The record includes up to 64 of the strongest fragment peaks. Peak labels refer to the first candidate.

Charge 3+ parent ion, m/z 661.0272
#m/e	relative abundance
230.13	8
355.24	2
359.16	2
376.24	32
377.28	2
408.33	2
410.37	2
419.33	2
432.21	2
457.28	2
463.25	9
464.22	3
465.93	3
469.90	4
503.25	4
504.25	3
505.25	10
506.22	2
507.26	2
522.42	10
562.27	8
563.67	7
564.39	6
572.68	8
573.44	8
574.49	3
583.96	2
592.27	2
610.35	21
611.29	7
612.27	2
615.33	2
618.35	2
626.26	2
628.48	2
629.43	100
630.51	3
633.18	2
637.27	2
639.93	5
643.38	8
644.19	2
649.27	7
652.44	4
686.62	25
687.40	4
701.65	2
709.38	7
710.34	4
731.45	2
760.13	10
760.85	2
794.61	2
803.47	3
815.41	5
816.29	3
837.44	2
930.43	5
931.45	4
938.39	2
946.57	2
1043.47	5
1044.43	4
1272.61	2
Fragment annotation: {"376.24": "y1+", "463.25": "y2+", "610.35": "y3+", "709.38": "y4+", "355.24": "y4++", "837.44": "y5+", "419.33": "y5++", "938.39": "y6+", "469.90": "y6++", "583.96": "y8++", "359.16": "b1+", "615.33": "b4+", "815.41": "b6+", "930.43": "b7+", "465.93": "b7++", "1043.47": "b8+", "522.42": "b8++", "572.68": "b9++", "1272.61": "b10+", "686.62": "b11++", "760.13": "b12++", "377.28": "y1+ M+1", "464.22": "y2+ M+1", "611.29": "y3+ M+1", "710.34": "y4+ M+1", "816.29": "b6+ M+1", "1044.43": "b8+ M+1"}
Sequences that fit:
  [+229.1629]-EAANTVDITQVM[+15.9949]SK[+229.1629] | secure
Molecular formula: C78[13C]8H147N19[15N]2O29S | Mass error: -0.3 ppm | Intensity explained: 44% | Bonds covered: 10 of 13 | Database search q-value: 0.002 | Protein match: Isoform 1 of Regulator of G-protein signaling 9 (Rgs9, O54828-2) | Location: 457-470 | Organism: Mus musculus

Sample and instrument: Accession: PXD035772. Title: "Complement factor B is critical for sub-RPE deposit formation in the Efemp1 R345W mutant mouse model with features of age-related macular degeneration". Sample source (organism): Mus musculus. The protein sample was treated with trypsin for digestion. These are CID spectra acquired on Orbitrap Fusion Lumos. Low-resolution MS/MS; allow 0.5 m/z on fragment masses.